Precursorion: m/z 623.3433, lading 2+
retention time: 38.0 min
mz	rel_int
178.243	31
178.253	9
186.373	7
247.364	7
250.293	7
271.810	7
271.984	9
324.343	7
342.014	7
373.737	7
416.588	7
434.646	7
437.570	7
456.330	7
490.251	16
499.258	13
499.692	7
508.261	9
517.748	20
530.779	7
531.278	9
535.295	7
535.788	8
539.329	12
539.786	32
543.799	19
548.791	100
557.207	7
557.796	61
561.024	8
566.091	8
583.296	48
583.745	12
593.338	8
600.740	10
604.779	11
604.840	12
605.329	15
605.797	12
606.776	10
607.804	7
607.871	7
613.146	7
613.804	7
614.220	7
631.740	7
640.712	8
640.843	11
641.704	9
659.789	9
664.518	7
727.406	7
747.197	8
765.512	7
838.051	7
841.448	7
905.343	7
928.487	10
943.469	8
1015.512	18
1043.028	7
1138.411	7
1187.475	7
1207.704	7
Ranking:
1. TPRLASTNSSVL 0.98
PTMs: none
Elemental formula: C52H92N16O19
Calculated mass: 1244.6725 Da
Bond coverage: 6 of 11
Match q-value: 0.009
Source protein: Treacle protein (TCOF1, Q13428)
Location: 102-113
Organism: Homo sapiens
Stretches of unproven order: T1-A5, S6-T7
Fragment assignments:
m/z 539.329: b5
m/z 727.406: b7
m/z 841.448: b8
m/z 928.487: b9
m/z 1015.512: b10
m/z 508.261: b10²⁺
m/z 557.796: b11²⁺
m/z 499.258: b10-H2O²⁺
m/z 548.791: b11-H2O²⁺

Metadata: organism=Homo sapiens. Recorded for this sample: material: CD34-enriched hematopoietic progenitor cells from mobilized blood; clinical group: benign (no hematological malignancy); extract: HLA class I peptides (W6/32 immunoaffinity); method: nano-LC-MS/MS, Orbitrap Fusion Lumos, CID, positive. No enzymatic digestion preceded the measurement of these peptides. Ion dissociation was performed by CID.